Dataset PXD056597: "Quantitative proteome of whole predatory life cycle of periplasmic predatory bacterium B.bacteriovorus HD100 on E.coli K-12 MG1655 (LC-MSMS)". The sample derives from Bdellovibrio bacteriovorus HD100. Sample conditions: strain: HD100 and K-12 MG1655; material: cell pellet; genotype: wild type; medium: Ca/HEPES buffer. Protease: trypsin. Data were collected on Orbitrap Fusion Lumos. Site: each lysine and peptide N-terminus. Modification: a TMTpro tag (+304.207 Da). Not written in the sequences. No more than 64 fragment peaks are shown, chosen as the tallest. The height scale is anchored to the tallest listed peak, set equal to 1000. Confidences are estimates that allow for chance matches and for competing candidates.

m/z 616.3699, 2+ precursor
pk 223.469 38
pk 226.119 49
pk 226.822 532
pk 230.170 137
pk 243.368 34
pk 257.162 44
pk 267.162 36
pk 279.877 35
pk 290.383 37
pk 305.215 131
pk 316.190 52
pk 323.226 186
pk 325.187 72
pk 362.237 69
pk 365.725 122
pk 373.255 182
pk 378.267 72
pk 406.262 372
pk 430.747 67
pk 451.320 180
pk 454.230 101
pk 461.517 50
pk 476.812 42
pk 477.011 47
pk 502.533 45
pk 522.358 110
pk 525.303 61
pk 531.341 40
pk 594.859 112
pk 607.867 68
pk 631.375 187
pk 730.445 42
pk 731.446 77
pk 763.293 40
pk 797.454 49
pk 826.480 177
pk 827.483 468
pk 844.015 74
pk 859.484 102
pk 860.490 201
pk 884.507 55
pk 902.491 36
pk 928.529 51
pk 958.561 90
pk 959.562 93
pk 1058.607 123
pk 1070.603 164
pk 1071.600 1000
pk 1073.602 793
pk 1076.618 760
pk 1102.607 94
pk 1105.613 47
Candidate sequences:
  TPQVEVVR 95%
Formula: C48[13C]7H95N13[15N]2O16; Monoisotopic mass: 1230.7257 Da; Share of listed intensity explained: 20%; Bond coverage: 5 of 7; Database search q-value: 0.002; Protein: Outer membrane protein beta-barrel domain-containing protein (Bd0486, Q6MQI0); Location: 111-118; Organism: Bdellovibrio bacteriovorus; Residues whose order the peaks leave open: P2-Q3, V7-R8
Peak identities:
mz,ion
257.162,y2-NH3
305.215,whole tag
373.255,y3
378.267,a1
406.262,b1
607.867,precursor-NH3(2+)
631.375,b3
730.445,b4
826.480,y7
859.484,b5
958.561,b6
959.562,b6 isotope